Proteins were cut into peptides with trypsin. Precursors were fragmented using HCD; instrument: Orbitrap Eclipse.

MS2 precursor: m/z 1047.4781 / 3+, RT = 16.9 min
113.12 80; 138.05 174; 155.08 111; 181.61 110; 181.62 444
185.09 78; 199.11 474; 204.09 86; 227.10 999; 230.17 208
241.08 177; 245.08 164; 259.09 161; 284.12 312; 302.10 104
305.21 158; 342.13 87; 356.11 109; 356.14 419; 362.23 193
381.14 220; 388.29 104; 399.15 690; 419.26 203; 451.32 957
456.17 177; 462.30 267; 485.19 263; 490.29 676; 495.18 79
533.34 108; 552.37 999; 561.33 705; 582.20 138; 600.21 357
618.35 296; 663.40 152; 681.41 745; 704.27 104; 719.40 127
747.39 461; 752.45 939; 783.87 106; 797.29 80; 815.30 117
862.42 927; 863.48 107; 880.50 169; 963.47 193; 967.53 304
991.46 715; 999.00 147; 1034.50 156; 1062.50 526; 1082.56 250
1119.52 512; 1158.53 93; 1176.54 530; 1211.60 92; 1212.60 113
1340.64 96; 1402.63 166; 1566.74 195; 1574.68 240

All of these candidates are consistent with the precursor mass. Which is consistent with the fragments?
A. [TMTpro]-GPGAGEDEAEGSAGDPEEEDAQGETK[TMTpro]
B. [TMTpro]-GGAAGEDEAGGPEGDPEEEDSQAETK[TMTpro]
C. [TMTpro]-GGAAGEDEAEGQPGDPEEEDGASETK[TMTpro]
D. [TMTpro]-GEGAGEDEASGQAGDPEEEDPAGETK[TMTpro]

B. Totals of matched b and y ions: 5 for A, 24 for B, 12 for C and 4 for D.

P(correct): 99%
Explained peaks:
internal GP: 155.08
internal PE-28: 199.11
internal PE: 227.10
internal EE-18: 241.08
internal ED: 245.08
internal EE: 259.09
internal GPE: 284.12
internal GED: 302.10
cleaved tag: 305.21
internal DPE: 342.13
internal PEE: 356.14
b1: 362.23
internal PEGD: 399.15
b2: 419.26
y1: 451.32
a3: 462.30
internal PEEE: 485.19
b3: 490.29
a4: 533.34
y2: 552.37
b4: 561.33
internal PEEED: 600.21
b5: 618.35
y3-18: 663.40
y3: 681.41
a6: 719.40
b6: 747.39
y4: 752.45
y11^2+: 783.87
b7: 862.42
y5-17: 863.48
y5: 880.50
a8: 963.47
y6: 967.53
b8: 991.46
a9: 1034.50
b9: 1062.50
y7: 1082.56
b10: 1119.52
b11-18: 1158.53
b11: 1176.54
y8: 1211.60
y8 isotope: 1212.60
y9: 1340.64
b13: 1402.63
y11: 1566.74
b15: 1574.68